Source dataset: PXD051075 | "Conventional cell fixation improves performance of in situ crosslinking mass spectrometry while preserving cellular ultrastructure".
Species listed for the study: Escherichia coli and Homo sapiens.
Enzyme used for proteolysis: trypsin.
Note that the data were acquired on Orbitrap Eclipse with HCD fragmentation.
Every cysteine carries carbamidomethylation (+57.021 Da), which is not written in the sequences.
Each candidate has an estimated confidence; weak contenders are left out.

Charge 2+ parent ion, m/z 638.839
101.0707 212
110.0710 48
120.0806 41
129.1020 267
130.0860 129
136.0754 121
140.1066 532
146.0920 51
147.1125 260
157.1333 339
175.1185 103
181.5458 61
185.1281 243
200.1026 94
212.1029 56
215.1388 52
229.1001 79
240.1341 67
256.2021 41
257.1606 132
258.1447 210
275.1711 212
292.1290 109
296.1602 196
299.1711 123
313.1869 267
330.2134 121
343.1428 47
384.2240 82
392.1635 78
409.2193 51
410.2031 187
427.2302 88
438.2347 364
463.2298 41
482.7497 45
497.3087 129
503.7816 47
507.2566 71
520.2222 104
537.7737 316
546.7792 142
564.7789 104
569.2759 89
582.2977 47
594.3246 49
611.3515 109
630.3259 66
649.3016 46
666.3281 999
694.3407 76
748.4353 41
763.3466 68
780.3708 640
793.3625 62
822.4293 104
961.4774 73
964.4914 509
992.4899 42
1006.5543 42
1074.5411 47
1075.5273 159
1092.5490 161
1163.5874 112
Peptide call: LAQK[Propionyl]NPMYQK (90%)
Formula: C57H93N15O16S
Calculated mass: 1275.6645 Da
Share of listed intensity explained: 75%
Backbone bonds with an ion: 9 of 9
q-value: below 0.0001
From protein: Splicing factor, proline- and glutamine-rich (SFPQ, P23246)
Neutral mass: 1275.663 Da
Identified fragments:
imm(Q)	101.0707
y1-H2O	129.1020
y1-NH3	130.0860
imm(Y)	136.0754
y1	147.1125
a2	157.1333
b2	185.1281
int AQ	200.1026
int NP	212.1029
int PM	229.1001
y2-H2O	257.1606
y2-NH3	258.1447
y2	275.1711
int YQ	292.1290
b3-NH3	296.1602
int K[Propionyl]N	299.1711
b3	313.1869
int NPM	343.1428
int AQK[Propionyl]	384.2240
int PMY	392.1635
int QK[Propionyl]N	427.2302
y3	438.2347
y7++	482.7497
b4	497.3087
int PMYQ	520.2222
y8++	546.7792
y4	569.2759
y9++	582.2977
b5-NH3	594.3246
b5	611.3515
prec-NH3++	630.3259
y5-NH3	649.3016
y5	666.3281
y6-NH3	763.3466
y6	780.3708
y7	964.4914
y8-NH3	1075.5273
y8	1092.5490
y9	1163.5874